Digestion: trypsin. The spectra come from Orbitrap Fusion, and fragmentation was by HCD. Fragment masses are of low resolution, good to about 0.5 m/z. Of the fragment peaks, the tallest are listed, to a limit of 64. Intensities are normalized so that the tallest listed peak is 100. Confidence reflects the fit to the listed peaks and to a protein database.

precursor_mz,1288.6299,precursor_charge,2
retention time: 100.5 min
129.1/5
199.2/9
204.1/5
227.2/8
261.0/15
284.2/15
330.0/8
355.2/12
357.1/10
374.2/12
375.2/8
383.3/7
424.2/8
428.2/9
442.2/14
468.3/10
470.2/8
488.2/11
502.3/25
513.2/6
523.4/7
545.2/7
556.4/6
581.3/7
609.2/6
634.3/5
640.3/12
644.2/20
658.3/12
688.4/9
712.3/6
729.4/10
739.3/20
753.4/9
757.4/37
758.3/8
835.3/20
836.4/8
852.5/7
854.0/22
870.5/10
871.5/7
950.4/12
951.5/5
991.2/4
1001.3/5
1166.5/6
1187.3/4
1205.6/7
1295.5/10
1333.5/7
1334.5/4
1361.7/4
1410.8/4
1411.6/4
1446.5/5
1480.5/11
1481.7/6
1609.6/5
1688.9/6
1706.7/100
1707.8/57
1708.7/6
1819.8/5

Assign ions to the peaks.
y1-18 129.1, a2 199.2, y2 204.1, b2 227.2, y3 261.0, b3 284.2, a4 355.2, y4-17 357.1, y4 374.2, b4 383.3, y5-17 428.2, a5 442.2, b5 470.2, y6 502.3, a6 513.2, b6-18 523.4, y7 688.4, y13^2 712.3, a8 729.4, b8-18 739.3, b8 757.4, b8 isotope 758.3, y8 835.3, y8 isotope 836.4, b9-18 852.5, y16^2 854.0, b9 870.5, b9 isotope 871.5, y9 950.4, y9 isotope 951.5, y11 1166.5, y12 1295.5, b14 1410.8, b14 isotope 1411.6, y14 1480.5, y16 1706.7, y16 isotope 1707.8, y17 1819.8

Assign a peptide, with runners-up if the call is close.
1. ILGVSASEIPEGQETDDFWGALGGK - 99%

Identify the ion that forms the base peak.
The signal at m/z 1706.7 is annotated y16: the last 16 residues (PEGQETDDFWGALGGK), charge 1+.

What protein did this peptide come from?
Gelsolin (gsn, P14885), residues 260 to 284 (not unique: other genes encoding it, 1).

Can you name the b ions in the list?
b2, b3, b4, b5, b8, b9 and b14.

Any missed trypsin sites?
Zero missed sites.